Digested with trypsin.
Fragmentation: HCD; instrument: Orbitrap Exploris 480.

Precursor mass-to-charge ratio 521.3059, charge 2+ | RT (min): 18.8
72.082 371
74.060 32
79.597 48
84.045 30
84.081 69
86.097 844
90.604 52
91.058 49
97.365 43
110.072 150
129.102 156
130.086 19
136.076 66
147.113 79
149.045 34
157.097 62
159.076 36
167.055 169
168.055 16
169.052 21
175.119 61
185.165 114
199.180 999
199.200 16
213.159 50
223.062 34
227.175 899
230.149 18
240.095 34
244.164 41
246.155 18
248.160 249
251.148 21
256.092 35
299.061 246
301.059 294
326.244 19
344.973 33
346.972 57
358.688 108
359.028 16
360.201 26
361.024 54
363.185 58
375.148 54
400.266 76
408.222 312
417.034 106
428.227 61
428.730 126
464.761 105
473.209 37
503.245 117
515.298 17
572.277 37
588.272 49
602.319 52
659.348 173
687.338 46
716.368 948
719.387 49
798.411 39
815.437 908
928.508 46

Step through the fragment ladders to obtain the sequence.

The precursor at m/z 521.3059, charge 2+, has a neutral mass of 1040.597 Da.

The y-ion series, read from the C-terminus, with a start of 19.018 (water plus a proton):
y1 147.113: +128.095 = K
y2 244.164: +97.051 = P
y3 400.266: +156.102 = R
y4 515.298: +115.032 = D
y5 602.319: +87.021 = S
y6 659.348: +57.029 = G
y7 716.368: +57.020 = G
y8 815.437: +99.069 = V
Beyond the last y ion, up to the whole peptide (MH+): 226.17 = tentatively L/I + L/I

b ladder, read from the N-terminal end, beginning with a proton (1.007):
b2 227.175: +226.168 = tentatively L/I + L/I
b3 326.244: +99.069 = V

These steps get as far as [226.168 Da]VGGSDRPK, leaving the gaps open.

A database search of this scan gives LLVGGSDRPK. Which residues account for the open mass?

226.168 Da is LL, whose residues add up to 226.168.
The whole peptide comes to 1040.598 Da, against 1040.597 measured.

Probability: 99%
Fragment ions:
72.082 Imm-V
84.081 Imm-K-NH3
86.097 Imm-L/I
129.102 y1-H2O
130.086 y1-NH3
147.113 y1
157.097 internal VG
185.165 internal LV-CO
199.180 a2
213.159 internal LV
227.175 b2
244.164 y2
326.244 b3
358.688 y7++
400.266 y3
408.222 y8++
464.761 y9++
515.298 y4
602.319 y5
659.348 y6
716.368 y7
798.411 y8-NH3
815.437 y8